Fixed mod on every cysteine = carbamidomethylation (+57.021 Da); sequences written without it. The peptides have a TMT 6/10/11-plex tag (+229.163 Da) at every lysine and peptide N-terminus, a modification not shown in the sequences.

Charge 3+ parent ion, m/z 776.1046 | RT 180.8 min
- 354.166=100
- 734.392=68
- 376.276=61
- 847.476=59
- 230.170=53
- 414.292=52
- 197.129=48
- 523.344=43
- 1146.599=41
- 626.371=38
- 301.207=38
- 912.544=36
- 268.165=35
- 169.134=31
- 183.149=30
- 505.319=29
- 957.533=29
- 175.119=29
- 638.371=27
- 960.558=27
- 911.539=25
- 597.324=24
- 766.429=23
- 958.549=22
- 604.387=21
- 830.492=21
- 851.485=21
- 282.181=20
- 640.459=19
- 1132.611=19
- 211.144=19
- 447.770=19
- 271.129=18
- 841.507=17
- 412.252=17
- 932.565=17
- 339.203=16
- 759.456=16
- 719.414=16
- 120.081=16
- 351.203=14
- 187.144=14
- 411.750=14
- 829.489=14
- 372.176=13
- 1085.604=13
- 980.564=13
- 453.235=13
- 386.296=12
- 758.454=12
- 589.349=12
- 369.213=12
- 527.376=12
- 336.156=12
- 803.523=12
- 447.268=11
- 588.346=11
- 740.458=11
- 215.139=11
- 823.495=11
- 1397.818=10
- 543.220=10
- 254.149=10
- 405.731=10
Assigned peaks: y1 376.276, y2 523.344, y3 638.371, y4 766.429, y6 980.564, b4 734.392, b5 847.476, b6 960.558, b8 1132.611, a6 932.565, Imm-F 120.081, intact tag 230.170
Proposed peptide: EFLDLLGDTITLQDFK
Match confidence: firm, 99%
Elemental formula: C102[13C]8H174N20[15N]2O32; Theoretical neutral mass: 2325.2874 Da; Mass error: +2.0 ppm; Explained intensity: 27%; Bonds covered: 9 of 15; From protein: Rap1 GTPase-activating protein 2 (RAP1GAP2, Q684P5); Precursor neutral mass: 2325.292 Da

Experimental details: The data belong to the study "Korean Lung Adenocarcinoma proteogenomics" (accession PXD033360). The sample derives from Homo sapiens. Recorded for this sample: material: lung tissue; clinical group: never-smoker lung adenocarcinoma without EGFR or ALK alteration; extract: tryptic peptides, high-pH reversed-phase fraction, global proteome; fraction: 8. Proteolysis was carried out with trypsin. The spectra come from Q Exactive, and fragmentation was by HCD.